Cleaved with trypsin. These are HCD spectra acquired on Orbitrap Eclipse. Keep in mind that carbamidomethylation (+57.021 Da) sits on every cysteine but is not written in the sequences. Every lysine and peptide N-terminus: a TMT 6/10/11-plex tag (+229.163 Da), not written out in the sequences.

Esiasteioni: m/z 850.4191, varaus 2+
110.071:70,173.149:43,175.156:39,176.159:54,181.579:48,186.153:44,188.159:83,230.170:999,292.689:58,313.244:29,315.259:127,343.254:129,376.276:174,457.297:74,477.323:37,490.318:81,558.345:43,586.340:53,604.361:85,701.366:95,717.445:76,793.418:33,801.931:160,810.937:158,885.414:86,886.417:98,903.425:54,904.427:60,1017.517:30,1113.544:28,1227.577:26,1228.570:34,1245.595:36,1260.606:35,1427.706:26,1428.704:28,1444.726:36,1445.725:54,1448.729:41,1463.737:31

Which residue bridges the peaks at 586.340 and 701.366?
The match is aspartate (D): gap 115.026, residue mass 115.027.

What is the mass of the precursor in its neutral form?
1698.824 Da, which is the difference m/z − 1.00728 multiplied by 2.

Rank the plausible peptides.
LNEDS[Phospho]DINNK, 0.99

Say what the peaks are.
  376.276 y1 +K
  490.318 y2 +N
  604.361 y3 +N
  717.445 y4 +I
  343.254 b1 +L
  457.297 b2 +N
  586.340 b3 +E
  701.366 b4 +D
  885.414 b6-H3PO4
  315.259 a1
  558.345 a3
  230.170 intact tag
  886.417 b6-H3PO4 isotope

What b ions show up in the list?
b1, b2, b3 and b4.

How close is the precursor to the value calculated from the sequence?
Calculated m/z 850.4188 implies an error of +0.3 ppm.

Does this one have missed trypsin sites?
No.